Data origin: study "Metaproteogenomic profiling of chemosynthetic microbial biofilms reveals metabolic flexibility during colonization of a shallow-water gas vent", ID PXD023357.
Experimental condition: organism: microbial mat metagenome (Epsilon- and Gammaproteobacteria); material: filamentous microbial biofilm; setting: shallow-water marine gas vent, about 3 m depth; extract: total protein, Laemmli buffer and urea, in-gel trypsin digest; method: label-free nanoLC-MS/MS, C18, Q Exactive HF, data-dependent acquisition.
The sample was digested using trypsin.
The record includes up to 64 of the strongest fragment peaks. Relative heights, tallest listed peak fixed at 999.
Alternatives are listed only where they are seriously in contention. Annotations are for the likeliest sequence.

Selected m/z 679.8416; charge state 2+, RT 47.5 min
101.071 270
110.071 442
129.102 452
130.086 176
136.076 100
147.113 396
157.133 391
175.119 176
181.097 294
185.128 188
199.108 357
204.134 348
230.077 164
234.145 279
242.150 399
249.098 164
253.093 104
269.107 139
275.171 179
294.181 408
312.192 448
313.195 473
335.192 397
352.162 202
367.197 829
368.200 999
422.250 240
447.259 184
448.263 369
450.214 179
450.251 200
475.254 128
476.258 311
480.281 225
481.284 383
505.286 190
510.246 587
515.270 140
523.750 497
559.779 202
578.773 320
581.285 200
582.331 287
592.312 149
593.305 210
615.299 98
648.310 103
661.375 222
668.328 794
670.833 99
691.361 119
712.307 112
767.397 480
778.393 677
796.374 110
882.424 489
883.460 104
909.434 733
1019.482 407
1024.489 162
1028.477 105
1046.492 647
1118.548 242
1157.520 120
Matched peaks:
m/z 147.113: y1 +K
m/z 234.145: y2 +S
m/z 335.192: y3 +T
m/z 450.214: y4 +D
m/z 691.361: y6 +QL
m/z 778.393: y7 +S
m/z 909.434: y8 +M
m/z 1046.492: y9 +H
m/z 523.750: y9++
m/z 185.128: b2 +AL
m/z 450.251: b4 +QH
m/z 581.285: b5 +M
m/z 796.374: b7 +SQ
m/z 1024.489: b9 +LD
m/z 129.102: y1-H2O
m/z 130.086: y1-NH3
m/z 1028.477: y9-H2O
m/z 1157.520: y10-NH3
m/z 578.773: y10-H2O++
m/z 157.133: a2
m/z 422.250: a4
m/z 670.833: parent-H2O++
m/z 510.246: int. LQHM
m/z 101.071: immonium Q
m/z 110.071: immonium H
Possible identities:
1. ALQHMSQLDTSK	99%
PTMs: none; Molecular formula: C56H95N17O20S; Calculated monoisotopic mass: 1357.6660 Da; Precursor error: +1.9 ppm; Matched intensity: 41%; Bonds covered: 10 of 11; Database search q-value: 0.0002; Measured neutral mass: 1357.669 Da; Residues the ladder does not order: A1-L2